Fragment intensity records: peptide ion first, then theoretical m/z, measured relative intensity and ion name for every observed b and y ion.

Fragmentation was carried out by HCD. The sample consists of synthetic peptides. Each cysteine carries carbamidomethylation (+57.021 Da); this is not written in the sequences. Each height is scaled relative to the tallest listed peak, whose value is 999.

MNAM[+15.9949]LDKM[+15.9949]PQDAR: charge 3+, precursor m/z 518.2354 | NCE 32
[175.1190, 101](y1) [181.0951, 24](y3(2+)) [246.0907, 298](b2) [246.1561, 680](y2) [293.6508, 178](y5(2+)) [317.1278, 122](b3) [361.1830, 92](y3) [367.1685, 27](y6(2+))
[431.2160, 69](y7(2+)) [464.1632, 43](b4) [488.7295, 129](y8(2+)) [489.2416, 115](y4) [545.2715, 218](y9(2+)) [586.2944, 999](y5) [618.7892, 204](y10(2+)) [654.3077, 295](y11(2+))
[692.2742, 23](b6) [711.3292, 266](y12(2+)) [733.3298, 165](y6) [861.4247, 61](y7) [967.4046, 18](b8) [976.4517, 60](y8) [1089.5358, 40](y9)

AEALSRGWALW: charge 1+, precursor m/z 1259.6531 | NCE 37
[201.0870, 563](b2) [205.0972, 133](y1) [272.1241, 999](b3) [385.2082, 221](b4) [472.2402, 162](b5) [628.3413, 342](b6) [788.4202, 94](y6) [875.4523, 94](y7)
[942.4792, 218](b9) [1055.5632, 204](b10) [1059.5735, 403](y9)

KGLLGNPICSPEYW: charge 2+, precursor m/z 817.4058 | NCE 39
[186.1237, 38](b2) [205.0972, 972](y1) [299.2078, 132](b3) [340.7081, 68](b7(2+)) [368.1605, 784](y2) [397.2502, 32](b8(2+)) [412.2918, 206](b4) [469.3133, 161](b5)
[583.3562, 999](b6) [594.2559, 128](y4) [680.4090, 164](b7) [793.4930, 423](b8) [953.5237, 177](b9) [1040.5558, 285](b10) [1266.6511, 164](b12)

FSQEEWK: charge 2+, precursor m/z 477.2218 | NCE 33
[147.1128, 490](y1) [235.1077, 259](b2) [333.1921, 661](y2) [360.1716, 32](y5(2+)) [363.1663, 36](b3) [403.6876, 32](y6(2+)) [462.2347, 206](y3) [591.2773, 361](y4)
[719.3359, 412](y5) [806.3679, 999](y6)

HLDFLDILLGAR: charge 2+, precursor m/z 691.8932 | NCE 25
[175.1190, 80](y1) [246.1561, 8](y2) [251.1503, 960](b2) [303.1775, 72](y3) [366.1772, 190](b3) [416.2616, 77](y4) [513.2456, 105](b4) [529.3456, 79](y5)
[626.3297, 87](b5) [642.4297, 225](y6) [741.3566, 112](b6) [757.4567, 193](y7) [854.4407, 52](b7) [870.5407, 167](y8) [967.5247, 40](b8) [1017.6091, 260](y9)
[1080.6088, 20](b9) [1132.6361, 999](y10) [1137.6302, 7](b10) [1208.6674, 6](b11) [1245.7201, 272](y11)

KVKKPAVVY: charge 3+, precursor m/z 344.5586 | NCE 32
[182.0812, 999](y1) [228.1707, 76](b2) [281.1496, 37](y2) [291.2103, 20](b5(2+)) [326.7289, 36](b6(2+)) [356.2656, 146](b3) [376.2631, 161](b7(2+)) [425.7973, 43](b8(2+))
[484.3606, 51](b4) [652.4504, 104](b6) [751.5189, 154](b7)

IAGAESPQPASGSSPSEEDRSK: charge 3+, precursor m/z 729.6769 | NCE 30
[185.1284, 359](b2) [242.1499, 284](b3) [313.1870, 92](b4) [390.2459, 86](y3) [474.2251, 100](y8(2+)) [633.2839, 89](y12(2+)) [717.3288, 961](y14(2+)) [754.3730, 120](b8)
[829.8845, 999](y16(2+)) [873.4005, 669](y17(2+)) [937.9218, 293](y18(2+)) [947.4429, 214](y8) [973.4403, 110](y19(2+)) [1001.9510, 743](y20(2+)) [1037.4696, 262](y21(2+)) [1178.5284, 83](y11)
[1265.5604, 119](y12) [1433.6503, 338](y14)

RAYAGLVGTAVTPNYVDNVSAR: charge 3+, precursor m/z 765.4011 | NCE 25
[175.1190, 33](y1) [246.1561, 18](y2) [316.6794, 17](b6(2+)) [333.1881, 90](y3) [366.2136, 68](b7(2+)) [394.7243, 55](b8(2+)) [432.2565, 25](y4) [445.2481, 170](b9(2+))
[480.7667, 211](b10(2+)) [519.2542, 37](y9(2+)) [519.2674, 37](b5) [530.3009, 155](b11(2+)) [546.2994, 67](y5) [567.7805, 917](y10(2+)) [580.8248, 590](b12(2+)) [618.3044, 395](y11(2+))
[632.3515, 156](b6) [661.3264, 151](y6) [731.4199, 174](b7) [760.3948, 224](y7) [767.9042, 59](b15(2+)) [788.4413, 86](b8) [889.4890, 110](b9) [923.4581, 133](y8)
[960.5261, 382](b10) [1037.5011, 102](y9) [1059.5946, 226](b11) [1134.5538, 999](y10) [1160.6422, 388](b12) [1235.6014, 338](y11) [1334.6699, 111](y12)

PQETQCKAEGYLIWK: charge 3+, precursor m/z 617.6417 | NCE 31
[147.1128, 395](y1) [226.1186, 573](b2) [333.1921, 999](y2) [355.1612, 306](b3) [436.7002, 25](b7(2+)) [446.2762, 192](y3) [456.2089, 127](b4) [472.2187, 107](b8(2+))
[536.7401, 62](b9(2+)) [554.3135, 51](y9(2+)) [559.3602, 85](y4) [565.2507, 49](b10(2+)) [584.2675, 198](b5) [634.3288, 98](y10(2+)) [646.7824, 131](b11(2+)) [703.3245, 159](b12(2+))
[722.4236, 35](y5) [744.2981, 170](b6) [748.8820, 176](y12(2+)) [759.8665, 30](b13(2+)) [779.4450, 292](y6) [813.4033, 352](y13(2+)) [872.3931, 83](b7) [877.4326, 277](y14(2+))
[908.4876, 301](y7) [943.4302, 33](b8) [979.5247, 417](y8) [1072.4728, 24](b9) [1107.6198, 69](y9) [1267.6504, 53](y10) [1292.5576, 53](b11) [1405.6416, 74](b12)
[1518.7257, 28](b13)

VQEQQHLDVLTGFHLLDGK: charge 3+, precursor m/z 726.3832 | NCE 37
[147.1128, 238](y1) [204.1343, 999](y2) [228.1343, 744](b2) [319.1612, 452](y3) [341.6978, 208](y6(2+)) [357.1768, 270](b3) [432.2453, 474](y4) [489.7356, 292](b8(2+))
[545.3293, 628](y5) [613.2940, 86](b5) [682.3882, 636](y6) [750.3529, 99](b6) [829.4567, 117](y7) [863.4370, 104](b7) [886.4781, 659](y8) [978.4639, 616](b8)
[987.5258, 616](y9) [1077.5323, 265](b9) [1100.6099, 306](y10) [1199.6783, 82](y11) [1314.7052, 293](y12) [1427.7893, 113](y13)

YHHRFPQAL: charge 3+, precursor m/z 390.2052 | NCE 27
[132.1019, 712](y1) [203.1390, 166](y2) [301.1295, 751](b2) [371.1826, 260](b5(2+)) [419.7090, 168](b6(2+)) [438.1884, 78](b3) [483.7383, 999](b7(2+)) [519.2568, 254](b8(2+))
[741.3580, 98](b5)

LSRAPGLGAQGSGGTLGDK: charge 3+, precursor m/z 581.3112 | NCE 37
[147.1128, 213](y1) [201.1234, 43](b2) [262.1397, 106](y2) [319.1612, 549](y3) [348.2136, 52](b7(2+)) [357.2245, 153](b3) [376.7243, 295](b8(2+)) [412.2429, 119](b9(2+))
[428.2616, 156](b4) [432.2453, 335](y4) [504.7829, 45](b11(2+)) [525.3143, 24](b5) [533.2930, 133](y5) [582.3358, 538](b6) [590.3144, 177](y6) [647.3359, 472](y7)
[695.4199, 400](b7) [734.3679, 289](y8) [752.4413, 870](b8) [791.3893, 999](y9) [823.4785, 522](b9) [919.4479, 80](y10) [951.5370, 40](b10) [1047.5065, 41](y12)

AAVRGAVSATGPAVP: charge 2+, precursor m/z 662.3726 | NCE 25
[116.0706, 124](y1) [143.0815, 3](b2) [215.1390, 43](y2) [242.1499, 4](b3) [286.1761, 11](y3) [383.2289, 17](y4) [392.2272, 3](b9(2+)) [398.2510, 24](b4)
[440.2504, 7](y5) [442.7511, 11](b10(2+)) [455.2725, 2](b5) [471.2618, 82](b11(2+)) [519.7881, 430](b12(2+)) [526.3096, 22](b6) [541.8013, 61](y12(2+)) [555.3067, 999](b13(2+))
[591.3355, 68](y13(2+)) [604.8409, 413](b14(2+)) [625.3780, 114](b7) [699.3672, 1](y8) [712.4100, 23](b8) [783.4471, 73](b9) [884.4948, 80](b10) [941.5163, 141](b11)
[1038.5691, 2](b12) [1109.6062, 142](b13) [1208.6746, 85](b14)